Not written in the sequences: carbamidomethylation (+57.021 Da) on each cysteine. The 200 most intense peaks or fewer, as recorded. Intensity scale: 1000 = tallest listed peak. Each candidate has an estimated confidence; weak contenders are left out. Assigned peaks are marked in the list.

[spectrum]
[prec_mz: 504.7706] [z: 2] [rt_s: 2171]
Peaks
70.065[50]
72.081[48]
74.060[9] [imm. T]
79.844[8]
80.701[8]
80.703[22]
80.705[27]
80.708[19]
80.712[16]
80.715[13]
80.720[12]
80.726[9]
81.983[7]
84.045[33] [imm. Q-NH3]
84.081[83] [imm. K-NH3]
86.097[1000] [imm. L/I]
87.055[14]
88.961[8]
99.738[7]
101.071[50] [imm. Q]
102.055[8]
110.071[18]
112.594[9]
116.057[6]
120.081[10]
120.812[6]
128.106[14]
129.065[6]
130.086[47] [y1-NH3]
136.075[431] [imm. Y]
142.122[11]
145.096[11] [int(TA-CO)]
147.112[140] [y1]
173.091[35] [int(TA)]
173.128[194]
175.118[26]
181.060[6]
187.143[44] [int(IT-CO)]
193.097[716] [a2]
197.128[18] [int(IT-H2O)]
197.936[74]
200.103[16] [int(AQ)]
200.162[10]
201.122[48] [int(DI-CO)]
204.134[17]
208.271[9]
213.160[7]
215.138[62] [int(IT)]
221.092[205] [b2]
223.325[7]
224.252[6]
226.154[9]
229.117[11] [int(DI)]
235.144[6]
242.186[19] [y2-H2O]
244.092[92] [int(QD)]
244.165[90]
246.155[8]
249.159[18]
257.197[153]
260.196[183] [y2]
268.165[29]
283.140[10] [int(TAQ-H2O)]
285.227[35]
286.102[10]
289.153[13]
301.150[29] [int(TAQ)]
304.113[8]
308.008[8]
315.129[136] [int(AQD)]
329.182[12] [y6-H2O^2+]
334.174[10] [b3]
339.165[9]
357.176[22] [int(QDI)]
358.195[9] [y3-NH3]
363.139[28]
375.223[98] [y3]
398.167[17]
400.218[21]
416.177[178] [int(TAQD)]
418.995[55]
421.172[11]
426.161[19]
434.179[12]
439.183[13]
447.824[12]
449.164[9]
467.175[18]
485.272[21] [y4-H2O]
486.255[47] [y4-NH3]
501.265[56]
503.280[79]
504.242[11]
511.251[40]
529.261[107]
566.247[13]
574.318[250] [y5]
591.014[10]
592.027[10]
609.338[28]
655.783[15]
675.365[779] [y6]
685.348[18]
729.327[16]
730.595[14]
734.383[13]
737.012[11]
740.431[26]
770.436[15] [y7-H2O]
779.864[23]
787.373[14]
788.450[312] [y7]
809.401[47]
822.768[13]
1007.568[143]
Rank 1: GYITAQDIK, probability 99%
Mods: none
Elemental formula: C45H73N11O15
Monoisotopic mass: 1007.5288 Da
Precursor mass error: -2.1 ppm
Backbone bonds with an ion: 6 of 8
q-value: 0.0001

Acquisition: Biological source: Schistosoma mansoni. The digestion used trypsin. The instrument was Q Exactive HF.